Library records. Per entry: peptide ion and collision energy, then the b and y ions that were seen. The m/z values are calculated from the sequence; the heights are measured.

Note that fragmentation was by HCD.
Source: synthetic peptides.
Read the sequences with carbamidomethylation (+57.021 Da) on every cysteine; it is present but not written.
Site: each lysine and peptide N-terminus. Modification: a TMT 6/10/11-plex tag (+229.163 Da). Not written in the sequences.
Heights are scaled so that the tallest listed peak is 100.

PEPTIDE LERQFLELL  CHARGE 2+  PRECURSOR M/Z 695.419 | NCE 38
132.102	8	y1
245.186	15	y2
343.254	7	b1
378.732	8	b4++
452.266	14	b5++
472.297	8	b2
508.808	17	b6++
573.329	100	b7++
628.398	8	b3
629.871	27	b8++
756.457	1	b4
903.525	3	b5
918.541	6	y7
1016.609	4	b6
1047.583	5	y8
1145.652	11	b7

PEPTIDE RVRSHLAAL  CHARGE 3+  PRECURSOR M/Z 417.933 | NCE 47
132.102	93	y1
193.639	4	b1++
203.139	23	y2
274.176	90	y3
321.224	26	b3++
364.740	45	b4++
386.271	16	b1
433.270	100	b5++
433.764	46	y8++
485.340	13	b2
489.812	18	b6++
525.330	12	b7++
728.473	18	b4

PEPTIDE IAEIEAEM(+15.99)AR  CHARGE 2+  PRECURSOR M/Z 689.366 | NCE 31
175.119	40	y1
246.156	14	y2
343.254	100	b1
393.191	18	y3
414.291	34	b2
543.334	63	b3
593.271	35	y5
656.418	38	b4
722.314	15	y6
785.461	99	b5
835.398	30	y7
856.498	48	b6
964.440	21	y8
985.540	82	b7
1035.478	72	y9
1132.576	16	b8
1203.613	14	b9

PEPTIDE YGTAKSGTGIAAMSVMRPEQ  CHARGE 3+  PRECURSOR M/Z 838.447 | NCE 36
147.076	25	y1
276.119	5	y2
373.172	70	y3
393.234	48	b1
450.255	20	b2
490.302	29	b5++
529.273	14	y4
533.818	19	b6++
551.303	19	b3
562.329	18	b7++
612.853	29	b8++
622.340	17	b4
641.364	100	b9++
660.313	15	y5
697.906	65	b10++
733.424	79	b11++
759.382	11	y6
768.943	80	b12++
834.463	23	b13++
846.414	26	y7
877.979	33	b14++
927.513	8	b15++
946.500	9	y16++
977.454	24	y8
982.019	8	y17++
993.034	12	b16++
1032.543	6	y18++
1048.491	25	y9
1061.053	25	y19++
1119.529	39	y10
1232.613	8	y11
1289.634	18	y12
1390.682	7	y13
1447.703	11	y14
1534.735	17	y15

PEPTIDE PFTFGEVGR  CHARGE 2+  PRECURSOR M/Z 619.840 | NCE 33
175.119	56	y1
232.140	11	y2
327.223	2	b1
331.209	100	y3
460.251	3	y4
474.291	20	b2
517.273	13	y5
575.339	26	b3
664.341	20	y6
722.407	18	b4
765.389	19	y7
779.429	21	b5
908.472	83	b6
912.457	15	y8
1007.540	18	b7
1064.561	20	b8

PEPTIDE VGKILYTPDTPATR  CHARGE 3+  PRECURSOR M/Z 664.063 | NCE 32
175.119	21	y1
276.167	2	y2
329.239	12	b1
372.263	15	b3++
379.196	5	y7++
386.260	2	b2
428.805	33	b4++
429.719	3	y8++
444.257	9	y4
485.347	54	b5++
545.304	100	y5
566.878	46	b6++
617.402	54	b7++
660.331	2	y6
723.442	71	b9++
757.384	14	y7
773.966	9	b10++
831.475	7	y13++
858.011	3	b12++
858.432	4	y8
908.535	3	b13++
1021.495	5	y9
1134.579	2	y10

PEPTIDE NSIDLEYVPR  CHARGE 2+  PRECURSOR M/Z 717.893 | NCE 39
175.119	26	y1
272.172	61	y2
344.213	31	b1
371.240	11	y3
431.245	31	b2
534.303	52	y4
544.329	16	b3
659.356	100	b4
663.346	7	y5
772.440	33	b5
776.430	86	y6
891.457	14	y7
901.483	90	b6
1004.541	8	y8
1064.546	36	b7
1091.573	15	y9
1163.615	11	b8
1260.667	6	b9

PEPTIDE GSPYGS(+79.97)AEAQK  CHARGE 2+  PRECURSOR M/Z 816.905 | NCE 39
287.192	39	b1
374.224	76	b2
376.276	100	y1
504.334	23	y2
575.371	49	y3
634.340	32	b4
691.361	12	b5
704.414	20	y4
775.451	18	y5

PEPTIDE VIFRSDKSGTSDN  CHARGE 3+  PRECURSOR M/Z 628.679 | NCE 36
133.061	27	y1
248.088	10	y2
329.239	47	b1
335.120	7	y3
373.250	23	b4++
416.766	7	b5++
442.323	37	b2
474.279	100	b6++
589.391	17	b3
721.857	7	y11++
778.399	13	y12++
876.488	10	b12++
937.479	13	y7
947.551	7	b6
1139.538	3	y9

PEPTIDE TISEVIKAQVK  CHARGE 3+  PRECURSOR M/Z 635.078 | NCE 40
331.218	96	b1
376.276	100	y1
444.302	45	b2
475.344	53	y2
516.352	27	y5++
531.334	24	b3
572.895	27	y6++
603.403	43	y3
615.397	52	b7++
622.429	23	y7++
650.916	21	b8++
660.377	89	b4
674.440	83	y4
686.950	8	y8++
714.945	38	b9++
730.466	39	y9++
759.445	77	b5
764.479	16	b10++
787.008	36	y10++
872.529	61	b6
1031.698	22	y5
1229.787	11	b7